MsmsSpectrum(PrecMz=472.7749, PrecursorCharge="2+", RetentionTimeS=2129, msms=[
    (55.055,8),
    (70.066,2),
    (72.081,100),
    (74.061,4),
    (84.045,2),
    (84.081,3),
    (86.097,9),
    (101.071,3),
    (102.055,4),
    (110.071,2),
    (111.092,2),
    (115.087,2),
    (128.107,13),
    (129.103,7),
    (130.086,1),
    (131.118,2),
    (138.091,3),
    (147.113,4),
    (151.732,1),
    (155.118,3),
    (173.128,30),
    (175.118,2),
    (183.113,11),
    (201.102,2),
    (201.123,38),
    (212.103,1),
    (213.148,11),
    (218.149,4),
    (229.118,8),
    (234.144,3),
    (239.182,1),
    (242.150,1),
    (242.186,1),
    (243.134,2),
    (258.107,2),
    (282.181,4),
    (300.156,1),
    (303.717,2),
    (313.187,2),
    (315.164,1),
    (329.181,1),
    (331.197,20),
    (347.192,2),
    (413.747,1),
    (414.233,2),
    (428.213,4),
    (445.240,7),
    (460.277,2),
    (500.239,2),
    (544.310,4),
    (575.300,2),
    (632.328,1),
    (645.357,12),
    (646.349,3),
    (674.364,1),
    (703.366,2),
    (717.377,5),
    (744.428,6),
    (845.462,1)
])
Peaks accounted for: y1 +K at 147.11 | y2 +S at 234.14 | y3 +P at 331.20 | y4 +N at 445.24 | y5 +V at 544.31 | y6 +T at 645.36 | y7 +V at 744.43 | b2 +VT at 201.12 | y1-H2O at 129.10 | y1-NH3 at 130.09 | y3-H2O at 313.19 | y4-NH3 at 428.21 | y8-H2O++ at 414.23 | b2-H2O at 183.11 | b3-H2O at 282.18 | a2 at 173.13 | int NP at 212.10 | int TVN at 315.16 | Imm-P at 70.07 | Imm-V at 72.08 | Imm-T at 74.06 | Imm-K-NH3 at 84.08
Likeliest peptide: VTVTVNPSK
ID confidence: confident
Elemental formula: C41H73N11O14
Calculated monoisotopic mass: 943.5338 Da
Share of listed intensity explained: 70%
Backbone bonds with an ion: 7 of 8
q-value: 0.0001
From protein: Contains 28 RHS repeats (RhsA) (R53137_KAKDMLNK_00832, A0ABM9MUM6)
Observed mass: 943.535 Da
Residues the ladder does not order: V1-T2

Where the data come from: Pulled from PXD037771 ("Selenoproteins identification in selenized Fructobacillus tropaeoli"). Organism: Fructobacillus tropaeoli. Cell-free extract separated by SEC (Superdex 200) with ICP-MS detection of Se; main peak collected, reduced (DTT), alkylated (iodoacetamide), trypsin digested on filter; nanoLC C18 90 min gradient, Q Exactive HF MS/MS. The sample: strain: CRL 2034; material: cell-free extract; medium: MRSf; time: 24 h growth; extract: size-exclusion chromatography selenium peak fraction, trypsin digest. Peptides were generated by digestion with trypsin. Instrument used: Q Exactive HF. Fragmentation used: HCD.